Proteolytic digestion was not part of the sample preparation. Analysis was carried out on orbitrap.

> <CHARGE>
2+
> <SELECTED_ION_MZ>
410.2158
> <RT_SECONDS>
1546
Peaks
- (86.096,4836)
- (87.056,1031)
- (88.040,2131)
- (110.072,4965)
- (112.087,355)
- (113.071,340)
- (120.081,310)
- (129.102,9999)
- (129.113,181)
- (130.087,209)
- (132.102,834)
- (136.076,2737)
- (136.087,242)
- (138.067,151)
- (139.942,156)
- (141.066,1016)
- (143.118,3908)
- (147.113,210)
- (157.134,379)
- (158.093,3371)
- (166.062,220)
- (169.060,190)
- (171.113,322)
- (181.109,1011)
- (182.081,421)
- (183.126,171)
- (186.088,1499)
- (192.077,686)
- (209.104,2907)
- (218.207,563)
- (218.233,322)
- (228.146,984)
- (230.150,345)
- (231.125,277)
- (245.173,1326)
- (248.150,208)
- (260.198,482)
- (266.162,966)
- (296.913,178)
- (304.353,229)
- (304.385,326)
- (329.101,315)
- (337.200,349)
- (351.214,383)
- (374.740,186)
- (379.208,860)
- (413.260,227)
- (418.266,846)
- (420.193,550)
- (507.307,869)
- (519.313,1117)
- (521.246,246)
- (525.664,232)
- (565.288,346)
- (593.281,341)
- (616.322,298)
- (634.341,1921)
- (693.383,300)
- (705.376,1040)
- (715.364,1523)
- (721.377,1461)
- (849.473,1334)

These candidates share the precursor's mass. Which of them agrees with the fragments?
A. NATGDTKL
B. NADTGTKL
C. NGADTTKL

NADTGTKL, choice B.

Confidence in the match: near certain, 99%
Fragment annotation: 132.102 (y1+ +L) | 260.198 (y2+ +K) | 418.266 (y4+ +GT) | 519.313 (y5+ +T) | 634.341 (y6+ +D) | 705.376 (y7+ +A) | 186.088 (b2+ +NA) | 616.322 (y6-H2O+) | 169.060 (b2-NH3+) | 87.056 (a1+) | 158.093 (a2+) | 86.096 (immonium L/I) | 88.040 (immonium D)